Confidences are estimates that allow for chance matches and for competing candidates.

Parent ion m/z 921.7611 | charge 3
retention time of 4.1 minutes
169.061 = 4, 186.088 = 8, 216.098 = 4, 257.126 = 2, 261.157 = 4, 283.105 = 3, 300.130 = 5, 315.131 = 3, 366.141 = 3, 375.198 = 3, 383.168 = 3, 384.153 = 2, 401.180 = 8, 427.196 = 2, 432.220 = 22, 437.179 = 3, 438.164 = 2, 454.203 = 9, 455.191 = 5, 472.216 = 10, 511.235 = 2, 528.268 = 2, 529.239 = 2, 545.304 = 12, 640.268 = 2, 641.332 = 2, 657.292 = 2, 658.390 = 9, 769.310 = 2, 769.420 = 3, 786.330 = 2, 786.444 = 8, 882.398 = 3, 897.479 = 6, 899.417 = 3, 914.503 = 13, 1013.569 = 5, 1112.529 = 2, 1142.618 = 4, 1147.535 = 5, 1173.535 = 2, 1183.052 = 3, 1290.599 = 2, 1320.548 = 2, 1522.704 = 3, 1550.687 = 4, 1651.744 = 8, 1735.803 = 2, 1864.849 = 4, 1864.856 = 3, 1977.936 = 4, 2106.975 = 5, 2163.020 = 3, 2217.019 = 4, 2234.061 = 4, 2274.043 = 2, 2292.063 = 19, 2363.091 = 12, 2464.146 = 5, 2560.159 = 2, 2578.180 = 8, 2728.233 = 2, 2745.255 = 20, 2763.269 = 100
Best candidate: QQGSAENALT[Phospho]LQQKGAFNS[Phospho]KEVVR, fairly high
Mods: phosphorylation on T10 and phosphorylation on S19; Molecular formula: C110H185N35O44P2; Intensity explained: 48%; Residues the ladder does not order: G3-S4, N7-A8, T10-R24
Matched peaks:
| m/z | ion |
|---|---|
| 216.098 | int GSA |
| 257.126 | b2 |
| 366.141 | int ALT[Phospho] |
| 383.168 | b4-H2O |
| 384.153 | b4-NH3 |
| 401.180 | b4 |
| 454.203 | b5-H2O |
| 455.191 | b5-NH3 |
| 472.216 | b5 |
| 769.310 | b8-NH3 |
| 786.330 | b8 |
| 882.398 | b9-NH3 |
| 899.417 | b9 |
| 1173.535 | y20-NH3++ |
| 1864.856 | y15 |
| 1977.936 | y16 |
| 2163.020 | y18 |
| 2274.043 | y19-H2O |
| 2292.063 | y19 |
| 2363.091 | y20 |
| 2763.269 | precursor |

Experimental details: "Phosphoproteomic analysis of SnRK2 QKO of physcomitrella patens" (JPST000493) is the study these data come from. Phosphopeptide analysis by LC-MS/MS on a TripleTOF 5600; identification with Mascot and label-free quantification with Skyline. Sample conditions: organism: Physcomitrella patens. Digestion enzyme: trypsin. Acquisition was done on TripleTOF 5600.